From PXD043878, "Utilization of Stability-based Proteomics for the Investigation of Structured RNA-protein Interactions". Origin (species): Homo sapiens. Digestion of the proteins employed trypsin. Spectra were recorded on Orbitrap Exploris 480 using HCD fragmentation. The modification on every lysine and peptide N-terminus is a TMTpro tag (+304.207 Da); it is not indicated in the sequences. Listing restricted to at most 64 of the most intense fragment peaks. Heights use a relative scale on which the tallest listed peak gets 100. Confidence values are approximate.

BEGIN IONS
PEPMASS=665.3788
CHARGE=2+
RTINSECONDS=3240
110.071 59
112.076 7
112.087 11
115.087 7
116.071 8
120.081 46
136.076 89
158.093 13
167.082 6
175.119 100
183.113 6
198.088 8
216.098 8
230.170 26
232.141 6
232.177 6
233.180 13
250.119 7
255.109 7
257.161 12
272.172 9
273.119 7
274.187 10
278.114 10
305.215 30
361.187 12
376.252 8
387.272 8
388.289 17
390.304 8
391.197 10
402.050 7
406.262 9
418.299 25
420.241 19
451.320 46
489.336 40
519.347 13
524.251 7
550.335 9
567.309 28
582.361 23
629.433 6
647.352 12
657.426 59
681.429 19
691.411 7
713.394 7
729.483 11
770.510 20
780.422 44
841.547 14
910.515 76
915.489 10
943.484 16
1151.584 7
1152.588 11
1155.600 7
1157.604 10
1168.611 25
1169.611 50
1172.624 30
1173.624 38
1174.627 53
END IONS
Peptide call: DFVNYLVR
Confidence in the match: 99%
Alternatives: nothing close
PTMs: only the fixed ones | Monoisotopic mass: 1328.7413 Da | Intensity explained: 42% | Observed mass: 1328.743 Da
Annotated peaks: {"112.087": "imm R-NH3", "120.081": "imm F", "136.076": "imm Y", "158.093": "y1-NH3", "175.119": "y1", "257.161": "y2-NH3", "274.187": "y2", "305.215": "whole tag", "361.187": "internal-FVN", "387.272": "y3", "391.197": "internal-NYL", "420.241": "b1", "524.251": "internal-FVNY", "550.335": "y4", "567.309": "b2", "647.352": "y5-NH3", "780.422": "b4", "910.515": "y7", "915.489": "a5", "943.484": "b5"}